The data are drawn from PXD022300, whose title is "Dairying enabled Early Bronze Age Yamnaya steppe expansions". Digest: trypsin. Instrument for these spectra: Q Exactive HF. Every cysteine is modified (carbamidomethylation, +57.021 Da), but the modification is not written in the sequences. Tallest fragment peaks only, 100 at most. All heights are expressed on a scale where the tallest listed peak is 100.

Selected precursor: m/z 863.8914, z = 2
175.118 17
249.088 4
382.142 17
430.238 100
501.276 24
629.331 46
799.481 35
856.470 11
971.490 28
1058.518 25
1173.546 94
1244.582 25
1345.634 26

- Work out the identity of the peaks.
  [(175.118, "y1 +R"), (430.238, "y4 +PSA"), (501.276, "y5 +A"), (629.331, "y7 +GA"), (971.490, "y10 +DNL"), (1058.518, "y11 +S"), (1173.546, "y12 +N[Deamidated]"), (1244.582, "y13 +A"), (1345.634, "y14 +T"), (382.142, "b3 +YAM[Oxidation]"), (249.088, "internal M[Oxidation]T")]

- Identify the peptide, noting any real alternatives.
  YAM[Oxidation]TAN[Deamidated]SDNLGAAPSAR, confident, 99%

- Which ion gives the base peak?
  The peak at m/z 430.238 is the ion y4, which here means the last 4 residues (PSAR), charge 1+.

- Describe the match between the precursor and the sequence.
  The deviation from the calculated m/z of 863.8887 is +3.1 ppm.

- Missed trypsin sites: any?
  No missed cleavages.

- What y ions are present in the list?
  y1, y4, y5, y7, y10, y11, y12, y13 and y14.